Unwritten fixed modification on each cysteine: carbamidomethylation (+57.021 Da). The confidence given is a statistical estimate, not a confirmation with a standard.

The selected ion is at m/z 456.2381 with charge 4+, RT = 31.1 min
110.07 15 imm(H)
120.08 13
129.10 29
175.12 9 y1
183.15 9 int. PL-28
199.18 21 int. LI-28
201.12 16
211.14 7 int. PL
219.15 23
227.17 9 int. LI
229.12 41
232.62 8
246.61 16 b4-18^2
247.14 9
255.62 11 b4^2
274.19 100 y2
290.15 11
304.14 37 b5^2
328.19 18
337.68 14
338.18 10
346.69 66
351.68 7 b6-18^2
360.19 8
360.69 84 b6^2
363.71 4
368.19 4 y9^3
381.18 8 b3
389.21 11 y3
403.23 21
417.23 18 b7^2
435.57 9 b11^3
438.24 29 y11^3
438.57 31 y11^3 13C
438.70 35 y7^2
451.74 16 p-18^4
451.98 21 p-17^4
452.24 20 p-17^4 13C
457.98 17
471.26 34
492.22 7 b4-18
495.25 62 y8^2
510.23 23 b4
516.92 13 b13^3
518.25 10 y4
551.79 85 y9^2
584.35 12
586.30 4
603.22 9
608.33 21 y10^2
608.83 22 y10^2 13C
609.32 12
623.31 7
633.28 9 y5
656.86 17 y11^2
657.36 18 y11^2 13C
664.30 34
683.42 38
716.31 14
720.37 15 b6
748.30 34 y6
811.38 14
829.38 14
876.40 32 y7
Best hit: HKN[Deamidated]EPLIIKDDEDVR
How sure: secure
Mods: deamidation on N3
Chemical formula: C78H128N22O28
Monoisotopic mass: 1820.9268 Da
Precursor mass error: -1.9 ppm
Explained intensity: 64%
Source protein: Cadherin-8 (CDH8, P55286)
Position in protein: 647-661
Taxon: Homo sapiens
Precursor neutral mass: 1820.923 Da

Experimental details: Organism(s): Homo sapiens. The proteins underwent trypsin digestion. Note that fragmentation was by HCD.